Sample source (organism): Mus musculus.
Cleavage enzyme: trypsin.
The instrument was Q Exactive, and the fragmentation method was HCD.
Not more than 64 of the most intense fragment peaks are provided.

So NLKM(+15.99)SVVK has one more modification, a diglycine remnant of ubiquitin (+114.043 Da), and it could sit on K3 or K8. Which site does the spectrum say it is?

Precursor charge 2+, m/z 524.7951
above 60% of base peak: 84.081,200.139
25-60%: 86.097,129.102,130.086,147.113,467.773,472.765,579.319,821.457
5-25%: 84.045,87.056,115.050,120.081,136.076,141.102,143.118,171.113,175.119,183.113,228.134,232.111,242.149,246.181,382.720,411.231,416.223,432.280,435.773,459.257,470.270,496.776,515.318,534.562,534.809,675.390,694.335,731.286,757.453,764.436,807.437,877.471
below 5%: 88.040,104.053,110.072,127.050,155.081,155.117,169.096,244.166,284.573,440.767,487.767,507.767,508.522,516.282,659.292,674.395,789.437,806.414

Judged by y1 at 147.113, y2 at 246.181 and y5 at 579.319, the fit is to K3 and not to K8. The modification is placed on K3, which gives NLK(+114.04)M(+15.99)SVVK.

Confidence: 99%
Labelled peaks: 84.08 imm(K-17) | 200.14 a2 | 147.11 y1 | 129.10 y1-18 | 86.10 imm(L/I) | 821.46 y6 | 467.77 y7^2 | 579.32 y5 | 130.09 y1-17 | 246.18 y2 | 757.45 y6-64 | 228.13 b2 | 87.06 a1 | 470.27 b3 | 411.23 y6^2 | 435.77 y7-64^2 | 515.32 y5-64 | 459.26 y7-17^2 | 432.28 y4 | 516.28 parent-17^2 | 104.05 imm(M)